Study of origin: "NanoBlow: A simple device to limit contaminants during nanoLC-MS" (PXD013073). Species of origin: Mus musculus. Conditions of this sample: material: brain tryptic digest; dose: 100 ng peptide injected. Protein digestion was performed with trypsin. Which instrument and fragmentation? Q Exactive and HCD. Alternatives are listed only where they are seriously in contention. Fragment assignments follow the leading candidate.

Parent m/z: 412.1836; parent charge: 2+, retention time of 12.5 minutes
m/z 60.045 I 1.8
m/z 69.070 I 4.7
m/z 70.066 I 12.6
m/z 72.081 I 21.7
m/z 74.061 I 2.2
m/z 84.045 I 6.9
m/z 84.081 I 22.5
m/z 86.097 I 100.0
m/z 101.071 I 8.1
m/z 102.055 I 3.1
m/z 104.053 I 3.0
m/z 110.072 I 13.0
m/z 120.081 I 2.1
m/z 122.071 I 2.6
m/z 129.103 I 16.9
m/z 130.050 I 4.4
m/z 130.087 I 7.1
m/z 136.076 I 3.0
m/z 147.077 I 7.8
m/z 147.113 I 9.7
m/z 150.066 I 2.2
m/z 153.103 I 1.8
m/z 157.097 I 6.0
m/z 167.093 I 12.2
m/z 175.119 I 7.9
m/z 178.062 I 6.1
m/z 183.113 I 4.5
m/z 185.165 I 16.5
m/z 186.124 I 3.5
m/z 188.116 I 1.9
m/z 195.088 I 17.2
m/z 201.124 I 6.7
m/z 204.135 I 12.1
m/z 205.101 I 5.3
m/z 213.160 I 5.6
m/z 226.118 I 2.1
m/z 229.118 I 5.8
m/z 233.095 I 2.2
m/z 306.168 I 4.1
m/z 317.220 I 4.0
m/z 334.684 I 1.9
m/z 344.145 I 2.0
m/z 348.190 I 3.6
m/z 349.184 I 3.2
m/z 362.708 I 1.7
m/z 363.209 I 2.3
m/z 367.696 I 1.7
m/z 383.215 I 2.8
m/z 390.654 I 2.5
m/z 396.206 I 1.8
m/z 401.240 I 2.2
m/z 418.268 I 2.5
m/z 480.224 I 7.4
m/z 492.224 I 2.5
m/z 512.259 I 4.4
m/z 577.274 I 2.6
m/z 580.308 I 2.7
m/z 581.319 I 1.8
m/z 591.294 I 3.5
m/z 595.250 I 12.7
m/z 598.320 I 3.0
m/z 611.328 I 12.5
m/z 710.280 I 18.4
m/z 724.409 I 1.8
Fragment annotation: 175.12 = y1 +R, 349.18 = y3 +SS, 480.22 = y4 +M, 595.25 = y5 +D, 710.28 = y6 +D, 229.12 = b2 +ID, 344.15 = b3 +D, 201.12 = a2, 60.05 = Imm-S, 86.10 = Imm-L/I, 104.05 = Imm-M
Suggested sequence: IDDMSSR, 0.99
PTMs: none
Chemical formula: C31H54N10O14S
Theoretical neutral mass: 822.3542 Da
Bond coverage: 5 of 6
Species: Mus musculus
Residues the ladder does not order: none